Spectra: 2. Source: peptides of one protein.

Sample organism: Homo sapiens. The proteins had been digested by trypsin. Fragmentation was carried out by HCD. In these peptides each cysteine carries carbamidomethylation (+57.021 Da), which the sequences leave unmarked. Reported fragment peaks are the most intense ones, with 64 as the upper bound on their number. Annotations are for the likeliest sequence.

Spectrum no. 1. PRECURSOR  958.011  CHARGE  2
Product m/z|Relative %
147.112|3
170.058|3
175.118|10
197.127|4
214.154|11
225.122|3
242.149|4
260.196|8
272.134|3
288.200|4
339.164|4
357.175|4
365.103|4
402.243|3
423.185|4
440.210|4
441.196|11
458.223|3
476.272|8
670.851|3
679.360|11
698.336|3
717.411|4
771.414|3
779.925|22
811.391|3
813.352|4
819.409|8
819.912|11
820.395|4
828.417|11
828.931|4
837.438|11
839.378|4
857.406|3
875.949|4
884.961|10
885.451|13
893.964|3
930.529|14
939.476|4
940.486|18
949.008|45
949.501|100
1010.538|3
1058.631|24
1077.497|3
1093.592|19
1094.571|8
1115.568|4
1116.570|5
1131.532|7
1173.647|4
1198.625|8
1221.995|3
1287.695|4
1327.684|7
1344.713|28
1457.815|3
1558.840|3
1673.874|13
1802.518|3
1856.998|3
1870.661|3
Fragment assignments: 949.501 -> p-NH3^2+ | 949.008 -> p-H2O^2+ | 1344.713 -> y12 | 1058.631 -> y9 | 779.925 -> y14^2+ | 930.529 -> y8 | 1673.874 -> y15 | 214.154 -> a2 | 441.196 -> b4-NH3 | 837.438 -> y15^2+ | 819.912 -> b15-NH3^2+ | 828.417 -> b15^2+ | 884.961 -> b16^2+ | 1198.625 -> b11 | 819.409 -> b15-H2O^2+ | 260.196 -> y2 | 476.272 -> y4 | 1327.684 -> y12-NH3 | 440.210 -> b4-H2O | 357.175 -> b3 | 339.164 -> b3-H2O | 242.149 -> b2 | 875.949 -> b16-H2O^2+ | 839.378 -> b8-H2O | 1173.647 -> y10 | 1287.695 -> y11 | 717.411 -> y6 | 828.931 -> y15-NH3^2+ | 147.112 -> y1 | 1558.840 -> y14 | 458.223 -> b4 | 857.406 -> b8 | 771.414 -> y14-NH3^2+ | 1457.815 -> y13 | 225.122 -> b2-NH3
Hits:
#1 QLDTLGNDKGRLQSELK, 99%

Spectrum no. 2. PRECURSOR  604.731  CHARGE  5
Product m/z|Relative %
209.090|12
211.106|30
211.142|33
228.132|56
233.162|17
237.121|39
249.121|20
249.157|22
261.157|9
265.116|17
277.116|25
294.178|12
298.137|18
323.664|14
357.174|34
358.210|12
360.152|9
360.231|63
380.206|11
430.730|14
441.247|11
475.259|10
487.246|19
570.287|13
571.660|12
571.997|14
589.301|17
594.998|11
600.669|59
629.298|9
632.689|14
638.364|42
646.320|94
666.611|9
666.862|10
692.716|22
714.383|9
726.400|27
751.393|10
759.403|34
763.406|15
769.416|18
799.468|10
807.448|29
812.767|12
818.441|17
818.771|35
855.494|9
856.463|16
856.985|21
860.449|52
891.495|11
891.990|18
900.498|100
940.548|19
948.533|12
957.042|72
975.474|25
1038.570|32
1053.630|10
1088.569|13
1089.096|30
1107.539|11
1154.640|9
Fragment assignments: 900.498 -> y16^2+ | 646.320 -> y6 | 957.042 -> y17^2+ | 360.231 -> y3 | 600.669 -> y16^3+ | 228.132 -> b2 | 860.449 -> y8 | 638.364 -> y17^3+ | 237.121 -> internal-TY-CO | 818.771 -> y21^3+ isotope | 759.403 -> y7 | 357.174 -> b3 | 211.142 -> internal-PL | 1038.570 -> y18^2+ | 1089.096 -> y19^2+ | 211.106 -> b2-NH3 | 807.448 -> y14^2+ | 726.400 -> y19^3+ | 277.116 -> internal-FE | 975.474 -> y9 | 692.716 -> y18^3+ | 856.985 -> y15^2+ | 249.121 -> internal-FE-CO | 769.416 -> y20^3+ | 891.990 -> y16-NH3^2+ | 233.162 -> internal-LF-CO | 818.441 -> y21^3+ | 589.301 -> y5 | 265.116 -> internal-TY | 323.664 -> y6^2+ | 430.730 -> y8^2+ | 571.997 -> y15^3+ isotope | 1088.569 -> y10 | 358.210 -> internal-PLF | 948.533 -> y17-NH3^2+ | 571.660 -> y15^3+ | 891.495 -> y16-H2O^2+ | 380.206 -> y7^2+ | 475.259 -> y4 | 261.157 -> internal-LF | 714.383 -> b6 | 629.298 -> y6-NH3
Hits:
#1 NLEPLFETYLSVLRKQLDTLGNDKGR, 99%

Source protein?
Keratin, type II cytoskeletal 4 (KRT4, P19013).

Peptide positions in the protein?
NLEPLFETYLSVLRKQLDTLGNDKGR (183-208), QLDTLGNDKGRLQSELK (198-214).

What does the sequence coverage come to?
They account for 32 of the protein's 520 residues (6%).